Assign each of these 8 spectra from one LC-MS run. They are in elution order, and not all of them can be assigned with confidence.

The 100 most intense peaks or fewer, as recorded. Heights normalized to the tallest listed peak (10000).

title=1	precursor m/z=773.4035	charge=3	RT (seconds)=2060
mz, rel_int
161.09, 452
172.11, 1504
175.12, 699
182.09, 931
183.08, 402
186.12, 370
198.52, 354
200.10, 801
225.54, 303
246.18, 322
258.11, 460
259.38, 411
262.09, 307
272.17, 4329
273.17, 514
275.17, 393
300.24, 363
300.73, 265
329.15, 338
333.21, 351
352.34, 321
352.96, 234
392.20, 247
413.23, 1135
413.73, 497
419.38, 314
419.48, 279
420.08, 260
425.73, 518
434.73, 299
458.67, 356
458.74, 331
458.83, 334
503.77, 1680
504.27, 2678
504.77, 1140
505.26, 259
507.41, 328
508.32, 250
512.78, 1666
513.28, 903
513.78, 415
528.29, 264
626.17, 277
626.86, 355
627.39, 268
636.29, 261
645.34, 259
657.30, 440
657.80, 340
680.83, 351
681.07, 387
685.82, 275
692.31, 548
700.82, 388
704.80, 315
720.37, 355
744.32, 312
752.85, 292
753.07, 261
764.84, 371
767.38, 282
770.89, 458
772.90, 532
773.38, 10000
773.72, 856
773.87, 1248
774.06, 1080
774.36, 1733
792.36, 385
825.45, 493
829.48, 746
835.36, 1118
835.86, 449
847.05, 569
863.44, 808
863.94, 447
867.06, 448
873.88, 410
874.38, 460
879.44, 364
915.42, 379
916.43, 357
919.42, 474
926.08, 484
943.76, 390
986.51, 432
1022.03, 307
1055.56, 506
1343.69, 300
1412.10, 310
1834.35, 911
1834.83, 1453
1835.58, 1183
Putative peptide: TSSAFVGKTPEASPEPKDQTLK, 85%
Fragment annotation:
m/z 161.09: a2
m/z 258.11: b3-18
m/z 329.15: b4-18
m/z 528.29: y9^2
m/z 680.83: b14^2
m/z 720.37: y13^2
m/z 767.38: prec-18^3
m/z 770.89: y14^2
m/z 829.48: y7
m/z 863.44: y16^2
m/z 863.94: y16^2 iso1
m/z 879.44: b9
m/z 986.51: y18^2
m/z 1022.03: y19^2
m/z 1055.56: y9

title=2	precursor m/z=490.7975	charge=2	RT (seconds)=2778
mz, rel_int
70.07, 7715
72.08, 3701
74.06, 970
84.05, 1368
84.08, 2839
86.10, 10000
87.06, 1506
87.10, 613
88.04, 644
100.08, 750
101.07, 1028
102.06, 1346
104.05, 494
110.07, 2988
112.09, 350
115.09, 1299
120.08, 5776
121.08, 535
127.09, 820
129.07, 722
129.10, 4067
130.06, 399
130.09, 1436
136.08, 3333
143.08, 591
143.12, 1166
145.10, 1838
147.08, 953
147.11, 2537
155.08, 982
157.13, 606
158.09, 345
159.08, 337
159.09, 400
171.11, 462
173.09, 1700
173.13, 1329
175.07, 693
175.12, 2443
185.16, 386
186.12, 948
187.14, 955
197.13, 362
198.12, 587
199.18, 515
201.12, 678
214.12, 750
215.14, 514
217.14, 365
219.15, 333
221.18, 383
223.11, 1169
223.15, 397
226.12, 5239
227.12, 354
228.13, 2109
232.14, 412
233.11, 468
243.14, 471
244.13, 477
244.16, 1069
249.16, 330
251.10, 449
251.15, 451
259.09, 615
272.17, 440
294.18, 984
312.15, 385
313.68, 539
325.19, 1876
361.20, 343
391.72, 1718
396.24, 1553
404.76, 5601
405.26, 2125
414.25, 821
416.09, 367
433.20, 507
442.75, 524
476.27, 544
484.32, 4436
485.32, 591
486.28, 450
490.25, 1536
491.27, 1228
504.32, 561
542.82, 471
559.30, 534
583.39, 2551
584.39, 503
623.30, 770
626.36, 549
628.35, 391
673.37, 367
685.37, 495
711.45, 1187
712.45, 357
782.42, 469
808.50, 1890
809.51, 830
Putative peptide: ATPQVPVLR, 85%
Fragment annotation:
m/z 70.07: imm. P
m/z 72.08: imm. V
m/z 74.06: imm. T
m/z 84.05: imm. Q-17
m/z 86.10: imm. L/I
m/z 87.10: imm. L/I iso1
m/z 101.07: imm. Q
m/z 112.09: imm. R-17
m/z 145.10: a2
m/z 155.08: b2-18
m/z 158.09: y1-17
m/z 173.09: b2
m/z 175.12: y1
m/z 325.19: int. PQV
m/z 396.24: y7-17^2
m/z 404.76: y7^2
m/z 405.26: y7^2 iso1
m/z 484.32: y4
m/z 485.32: y4 iso1
m/z 583.39: y5
m/z 584.39: y5 iso1
m/z 711.45: y6
m/z 712.45: y6 iso1
m/z 808.50: y7

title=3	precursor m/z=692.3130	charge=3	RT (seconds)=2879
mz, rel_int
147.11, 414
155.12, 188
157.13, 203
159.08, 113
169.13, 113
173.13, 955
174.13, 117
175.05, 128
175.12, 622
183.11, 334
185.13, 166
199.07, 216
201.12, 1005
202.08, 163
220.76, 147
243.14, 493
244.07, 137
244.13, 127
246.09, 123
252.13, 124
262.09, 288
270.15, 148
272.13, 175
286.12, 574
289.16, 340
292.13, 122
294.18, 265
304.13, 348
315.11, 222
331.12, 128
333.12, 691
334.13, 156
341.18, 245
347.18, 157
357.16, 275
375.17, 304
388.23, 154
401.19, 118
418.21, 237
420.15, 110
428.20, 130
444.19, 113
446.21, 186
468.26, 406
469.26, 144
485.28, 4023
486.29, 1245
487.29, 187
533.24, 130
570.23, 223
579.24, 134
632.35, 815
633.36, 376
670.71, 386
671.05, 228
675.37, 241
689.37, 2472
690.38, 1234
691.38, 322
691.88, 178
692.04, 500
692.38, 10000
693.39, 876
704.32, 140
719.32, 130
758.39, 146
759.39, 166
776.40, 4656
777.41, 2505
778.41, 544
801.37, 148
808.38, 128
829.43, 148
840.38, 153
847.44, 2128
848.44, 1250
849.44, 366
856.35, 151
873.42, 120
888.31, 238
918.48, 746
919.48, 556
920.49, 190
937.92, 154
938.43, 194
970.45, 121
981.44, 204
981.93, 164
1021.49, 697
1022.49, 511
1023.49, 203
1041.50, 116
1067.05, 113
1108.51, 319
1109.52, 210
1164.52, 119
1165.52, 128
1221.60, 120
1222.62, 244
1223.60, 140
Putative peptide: TDADAPPPPEDWEEHVNR, 55%
Fragment annotation:
m/z 175.12: y1
m/z 199.07: b2-18
m/z 272.13: y2-17
m/z 289.16: y2
m/z 388.23: y3
m/z 704.32: y11^2
m/z 801.37: y13^2

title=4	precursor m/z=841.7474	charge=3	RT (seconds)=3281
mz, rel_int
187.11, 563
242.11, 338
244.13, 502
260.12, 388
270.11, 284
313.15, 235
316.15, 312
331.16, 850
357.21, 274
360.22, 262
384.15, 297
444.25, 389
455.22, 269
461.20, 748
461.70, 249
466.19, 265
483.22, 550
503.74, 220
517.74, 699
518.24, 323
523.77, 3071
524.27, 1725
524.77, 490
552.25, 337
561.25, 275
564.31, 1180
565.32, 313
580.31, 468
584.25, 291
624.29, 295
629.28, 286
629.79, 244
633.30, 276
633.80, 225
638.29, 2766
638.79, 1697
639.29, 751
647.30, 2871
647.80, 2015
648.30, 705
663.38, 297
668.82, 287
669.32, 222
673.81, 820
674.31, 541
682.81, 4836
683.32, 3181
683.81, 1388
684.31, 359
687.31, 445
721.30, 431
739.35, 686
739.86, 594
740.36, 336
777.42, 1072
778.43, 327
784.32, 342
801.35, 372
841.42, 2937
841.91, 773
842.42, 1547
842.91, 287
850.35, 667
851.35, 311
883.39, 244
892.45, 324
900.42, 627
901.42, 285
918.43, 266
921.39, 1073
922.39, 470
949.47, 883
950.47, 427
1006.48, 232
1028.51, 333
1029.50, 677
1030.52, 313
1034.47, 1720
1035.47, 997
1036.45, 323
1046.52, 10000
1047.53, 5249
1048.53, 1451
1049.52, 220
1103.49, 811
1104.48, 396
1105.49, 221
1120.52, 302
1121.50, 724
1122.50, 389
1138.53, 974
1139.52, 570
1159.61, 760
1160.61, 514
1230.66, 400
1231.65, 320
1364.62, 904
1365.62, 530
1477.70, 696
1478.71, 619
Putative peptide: no peptide assigned

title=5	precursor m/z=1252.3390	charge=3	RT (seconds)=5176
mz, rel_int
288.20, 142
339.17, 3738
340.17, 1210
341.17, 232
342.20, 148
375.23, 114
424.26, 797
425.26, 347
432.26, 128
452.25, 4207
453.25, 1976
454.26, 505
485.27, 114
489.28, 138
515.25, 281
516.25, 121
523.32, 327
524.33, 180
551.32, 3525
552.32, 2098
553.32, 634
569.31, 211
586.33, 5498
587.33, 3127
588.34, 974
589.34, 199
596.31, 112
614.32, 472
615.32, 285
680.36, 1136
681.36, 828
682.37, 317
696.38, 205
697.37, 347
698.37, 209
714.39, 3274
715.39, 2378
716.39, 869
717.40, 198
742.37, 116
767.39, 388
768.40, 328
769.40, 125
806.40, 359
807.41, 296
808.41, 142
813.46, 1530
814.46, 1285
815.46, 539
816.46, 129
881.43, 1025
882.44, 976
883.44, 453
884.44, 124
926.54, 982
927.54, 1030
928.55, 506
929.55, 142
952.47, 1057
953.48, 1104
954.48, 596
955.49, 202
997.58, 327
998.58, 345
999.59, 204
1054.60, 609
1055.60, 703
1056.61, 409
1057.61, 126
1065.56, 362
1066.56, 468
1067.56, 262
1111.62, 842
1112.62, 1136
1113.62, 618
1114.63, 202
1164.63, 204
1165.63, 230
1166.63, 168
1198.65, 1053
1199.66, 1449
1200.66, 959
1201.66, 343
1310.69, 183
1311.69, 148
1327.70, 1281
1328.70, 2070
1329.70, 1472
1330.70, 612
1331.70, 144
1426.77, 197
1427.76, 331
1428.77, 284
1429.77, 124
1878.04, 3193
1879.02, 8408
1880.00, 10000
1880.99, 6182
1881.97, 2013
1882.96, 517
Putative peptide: none found

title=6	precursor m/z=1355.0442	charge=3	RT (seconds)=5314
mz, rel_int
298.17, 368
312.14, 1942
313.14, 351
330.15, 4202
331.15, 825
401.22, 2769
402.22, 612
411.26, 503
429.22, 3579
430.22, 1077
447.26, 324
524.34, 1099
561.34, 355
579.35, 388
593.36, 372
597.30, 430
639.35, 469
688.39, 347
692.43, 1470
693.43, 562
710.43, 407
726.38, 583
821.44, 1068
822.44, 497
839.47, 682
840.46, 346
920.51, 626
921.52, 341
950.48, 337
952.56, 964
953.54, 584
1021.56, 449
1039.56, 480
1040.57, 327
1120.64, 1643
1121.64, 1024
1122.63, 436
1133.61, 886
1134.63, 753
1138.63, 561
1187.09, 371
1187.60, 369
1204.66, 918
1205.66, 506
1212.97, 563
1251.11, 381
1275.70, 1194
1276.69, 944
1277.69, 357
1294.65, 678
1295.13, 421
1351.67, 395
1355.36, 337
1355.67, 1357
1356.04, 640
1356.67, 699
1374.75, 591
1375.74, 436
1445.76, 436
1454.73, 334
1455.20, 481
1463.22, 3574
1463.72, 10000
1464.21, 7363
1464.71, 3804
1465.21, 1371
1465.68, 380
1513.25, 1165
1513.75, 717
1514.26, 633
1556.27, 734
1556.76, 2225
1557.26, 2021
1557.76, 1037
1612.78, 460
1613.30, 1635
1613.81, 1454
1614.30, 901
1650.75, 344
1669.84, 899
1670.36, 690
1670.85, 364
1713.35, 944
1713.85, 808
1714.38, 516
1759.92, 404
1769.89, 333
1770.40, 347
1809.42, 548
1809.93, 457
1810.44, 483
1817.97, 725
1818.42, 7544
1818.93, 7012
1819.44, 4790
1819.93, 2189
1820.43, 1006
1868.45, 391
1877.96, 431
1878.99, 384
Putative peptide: LDYSRIIQSWEKISSQQNPNSNTLGHILCVIGHIAK, 60%
Fragment annotation:
m/z 840.46: y8
m/z 953.54: y9
m/z 1295.13: b22^2
m/z 1713.35: b30^2
m/z 1713.85: b30^2 iso1
m/z 1769.89: b31^2
m/z 1770.40: b31^2 iso1

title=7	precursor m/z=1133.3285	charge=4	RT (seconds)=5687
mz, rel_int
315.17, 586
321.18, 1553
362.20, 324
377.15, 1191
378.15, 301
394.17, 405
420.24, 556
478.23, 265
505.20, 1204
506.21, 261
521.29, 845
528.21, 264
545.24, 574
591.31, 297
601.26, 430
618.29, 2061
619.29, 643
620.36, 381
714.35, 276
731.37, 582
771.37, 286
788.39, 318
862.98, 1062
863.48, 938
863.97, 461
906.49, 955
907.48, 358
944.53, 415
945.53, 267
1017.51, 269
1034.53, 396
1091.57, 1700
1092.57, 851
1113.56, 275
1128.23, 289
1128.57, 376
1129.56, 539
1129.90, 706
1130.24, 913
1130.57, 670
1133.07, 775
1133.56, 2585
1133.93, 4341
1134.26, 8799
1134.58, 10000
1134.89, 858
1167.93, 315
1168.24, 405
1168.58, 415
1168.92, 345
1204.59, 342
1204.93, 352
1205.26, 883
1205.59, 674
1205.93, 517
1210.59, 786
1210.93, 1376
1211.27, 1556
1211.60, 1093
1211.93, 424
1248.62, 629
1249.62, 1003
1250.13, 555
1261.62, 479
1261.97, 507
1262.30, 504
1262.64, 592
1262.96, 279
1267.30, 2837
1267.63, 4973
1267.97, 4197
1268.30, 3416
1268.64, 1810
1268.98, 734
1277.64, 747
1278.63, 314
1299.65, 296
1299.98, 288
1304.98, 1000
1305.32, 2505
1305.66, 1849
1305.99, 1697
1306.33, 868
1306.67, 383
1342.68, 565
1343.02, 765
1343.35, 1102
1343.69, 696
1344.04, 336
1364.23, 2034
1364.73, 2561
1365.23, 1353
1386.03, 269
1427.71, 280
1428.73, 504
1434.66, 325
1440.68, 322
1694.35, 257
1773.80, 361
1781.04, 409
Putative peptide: no peptide assigned

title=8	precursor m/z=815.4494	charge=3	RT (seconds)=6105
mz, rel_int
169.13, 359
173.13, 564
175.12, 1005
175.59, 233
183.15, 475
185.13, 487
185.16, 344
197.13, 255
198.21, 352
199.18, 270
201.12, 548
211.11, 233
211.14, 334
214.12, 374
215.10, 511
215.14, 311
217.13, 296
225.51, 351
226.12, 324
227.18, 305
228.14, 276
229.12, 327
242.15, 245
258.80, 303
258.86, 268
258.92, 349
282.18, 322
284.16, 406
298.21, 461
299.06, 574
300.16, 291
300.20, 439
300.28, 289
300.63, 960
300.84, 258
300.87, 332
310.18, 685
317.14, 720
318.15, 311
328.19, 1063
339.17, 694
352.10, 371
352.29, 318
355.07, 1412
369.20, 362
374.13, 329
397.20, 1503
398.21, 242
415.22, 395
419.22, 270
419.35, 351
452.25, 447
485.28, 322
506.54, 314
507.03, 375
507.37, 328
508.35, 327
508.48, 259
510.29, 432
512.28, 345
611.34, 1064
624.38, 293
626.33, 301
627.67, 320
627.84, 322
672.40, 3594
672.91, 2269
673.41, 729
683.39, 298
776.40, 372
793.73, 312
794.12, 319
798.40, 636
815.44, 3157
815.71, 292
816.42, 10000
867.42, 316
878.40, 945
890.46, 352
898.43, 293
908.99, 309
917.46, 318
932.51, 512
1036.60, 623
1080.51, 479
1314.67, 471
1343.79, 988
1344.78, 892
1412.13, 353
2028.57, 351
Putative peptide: [Acetyl]-ATLSLTVNSGDPPLGALLAVEHVK, 90%
Fragment annotation:
m/z 215.10: b2
m/z 242.15: int. LGA
m/z 298.21: int. ALL
m/z 300.16: int. AVE
m/z 300.20: a3
m/z 310.18: b3-18
m/z 328.19: b3
m/z 374.13: int. NSGD
m/z 397.20: b4-18
m/z 398.21: b4-18 iso1
m/z 415.22: b4
m/z 510.29: b5-18
m/z 512.28: y4
m/z 611.34: y5
m/z 672.40: y13^2
m/z 672.91: y13^2 iso1
m/z 673.41: y13^2 iso2
m/z 815.44: prec^3
m/z 1036.60: y10
m/z 1343.79: y13

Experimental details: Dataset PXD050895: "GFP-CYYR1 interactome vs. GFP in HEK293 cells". The sample under study is from Homo sapiens. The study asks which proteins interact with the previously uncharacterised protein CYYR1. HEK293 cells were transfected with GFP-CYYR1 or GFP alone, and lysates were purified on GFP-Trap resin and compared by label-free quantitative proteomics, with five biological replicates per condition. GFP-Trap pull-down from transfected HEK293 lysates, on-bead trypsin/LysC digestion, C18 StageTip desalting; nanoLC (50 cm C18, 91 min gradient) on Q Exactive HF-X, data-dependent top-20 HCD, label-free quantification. Sample conditions: strain: HEK293; material: cell lysate; extract: GFP-Trap affinity pull-down. Proteolytic enzyme: trypsin. Mass spectrometer: Q Exactive HF-X. Fragmentation method: HCD.